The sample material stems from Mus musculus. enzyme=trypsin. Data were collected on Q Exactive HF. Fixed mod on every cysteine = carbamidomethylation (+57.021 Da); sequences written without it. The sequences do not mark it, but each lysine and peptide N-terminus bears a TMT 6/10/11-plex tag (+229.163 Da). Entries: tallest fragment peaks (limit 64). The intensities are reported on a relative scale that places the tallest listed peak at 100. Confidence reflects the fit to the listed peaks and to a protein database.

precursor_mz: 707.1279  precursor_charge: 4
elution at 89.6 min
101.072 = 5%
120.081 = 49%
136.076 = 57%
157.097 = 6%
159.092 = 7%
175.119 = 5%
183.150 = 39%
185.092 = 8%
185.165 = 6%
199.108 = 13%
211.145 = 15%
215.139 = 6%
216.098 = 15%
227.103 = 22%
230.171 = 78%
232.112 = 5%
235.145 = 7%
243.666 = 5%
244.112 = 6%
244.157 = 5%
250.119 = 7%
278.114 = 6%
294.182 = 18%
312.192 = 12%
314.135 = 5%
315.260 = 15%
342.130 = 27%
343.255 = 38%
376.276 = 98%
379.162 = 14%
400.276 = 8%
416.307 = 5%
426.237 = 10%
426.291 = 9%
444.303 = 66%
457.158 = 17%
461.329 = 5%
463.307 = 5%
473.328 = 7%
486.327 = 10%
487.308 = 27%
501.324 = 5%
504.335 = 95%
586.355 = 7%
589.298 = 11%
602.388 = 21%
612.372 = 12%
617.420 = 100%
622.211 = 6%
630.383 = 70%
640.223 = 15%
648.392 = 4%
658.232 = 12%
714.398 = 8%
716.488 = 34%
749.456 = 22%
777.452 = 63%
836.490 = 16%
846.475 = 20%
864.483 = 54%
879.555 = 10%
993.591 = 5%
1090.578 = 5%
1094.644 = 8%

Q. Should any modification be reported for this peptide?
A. No, none.

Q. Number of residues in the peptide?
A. Peptide length = 21 residues.

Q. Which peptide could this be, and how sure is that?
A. LTWFSPEDDGGSPITNYVIQK
Confidence in the match: 99%

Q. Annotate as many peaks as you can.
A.
376.28,y1
504.34,y2
617.42,y3
716.49,y4
879.56,y5
993.59,y6
1094.64,y7
343.26,b1
444.30,b2
630.38,b3
777.45,b4
864.48,b5
1090.58,b7
486.33,y2-H2O
487.31,y2-NH3
244.16,y2-NH3++
426.29,b2-H2O
612.37,b3-H2O
846.48,b5-H2O
315.26,a1
416.31,a2
602.39,a3
749.46,a4
836.49,a5
157.10,internal-SP-CO
183.15,internal-PI-CO
185.09,internal-SP
199.11,internal-PE-CO
211.15,internal-PI
215.14,internal-IT
216.10,internal-TN
227.10,internal-PE
250.12,internal-NY-CO
278.11,internal-NY
294.18,internal-PIT-H2O
312.19,internal-PIT
314.14,internal-SPE
342.13,internal-PED
379.16,internal-TNY
426.24,internal-PITN
457.16,internal-PEDD
589.30,internal-PITNY
101.07,immonium Q
120.08,immonium F
136.08,immonium Y
159.09,immonium W
230.17,tag ion

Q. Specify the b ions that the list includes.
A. b1, b2, b3, b4, b5 and b7.

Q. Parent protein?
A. Titin (Ttn, A2ASS6), residues 18424 to 18444.